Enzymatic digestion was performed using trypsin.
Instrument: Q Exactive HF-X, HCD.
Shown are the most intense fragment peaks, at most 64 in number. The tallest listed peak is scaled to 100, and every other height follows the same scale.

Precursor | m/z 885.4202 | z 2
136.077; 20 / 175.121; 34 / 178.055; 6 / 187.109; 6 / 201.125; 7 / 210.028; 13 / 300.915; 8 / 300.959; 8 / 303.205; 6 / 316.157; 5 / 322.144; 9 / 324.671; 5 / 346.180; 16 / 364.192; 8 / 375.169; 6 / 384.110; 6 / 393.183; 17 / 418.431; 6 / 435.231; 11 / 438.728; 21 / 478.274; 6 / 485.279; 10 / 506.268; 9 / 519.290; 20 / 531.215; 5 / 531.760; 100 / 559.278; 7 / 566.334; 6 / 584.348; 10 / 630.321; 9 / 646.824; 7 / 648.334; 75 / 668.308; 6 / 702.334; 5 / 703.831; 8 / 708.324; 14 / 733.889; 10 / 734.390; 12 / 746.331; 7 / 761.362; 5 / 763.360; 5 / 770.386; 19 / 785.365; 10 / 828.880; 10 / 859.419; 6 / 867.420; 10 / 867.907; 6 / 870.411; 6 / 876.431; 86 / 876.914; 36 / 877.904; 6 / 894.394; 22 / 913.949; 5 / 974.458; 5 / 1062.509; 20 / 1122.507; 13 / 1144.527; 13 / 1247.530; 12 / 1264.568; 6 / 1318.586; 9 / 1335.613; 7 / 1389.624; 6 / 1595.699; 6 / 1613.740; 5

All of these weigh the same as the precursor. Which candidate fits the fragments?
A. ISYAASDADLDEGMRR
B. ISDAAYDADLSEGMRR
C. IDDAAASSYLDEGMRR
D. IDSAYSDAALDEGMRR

Best fit: A
The number of matched b and y ions is 20 for A, 8 for B, 9 for C and 9 for D.

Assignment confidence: 0.99
Peaks accounted for: 175.121 (y1); 519.290 (y4); 648.334 (y5); 763.360 (y6); 1062.509 (y9); 531.760 (y9^2); 1264.568 (y11); 1335.613 (y12); 668.308 (y12^2); 703.831 (y13^2); 785.365 (y14^2); 828.880 (y15^2); 201.125 (b2); 364.192 (b3); 435.231 (b4); 506.268 (b5); 708.324 (b7); 894.394 (b9); 1122.507 (b11); 1595.699 (b15); 630.321 (y5-H2O); 746.331 (y6-NH3); 859.419 (y7-NH3); 974.458 (y8-NH3); 1247.530 (y11-NH3); 1318.586 (y12-NH3); 1389.624 (y13-NH3); 346.180 (b3-H2O); 761.362 (b8-H2O); 478.274 (a5); 876.914 (p-NH3^2); 322.144 (int(SYA)); 393.183 (int(SYAA)); 136.077 (immonium Y)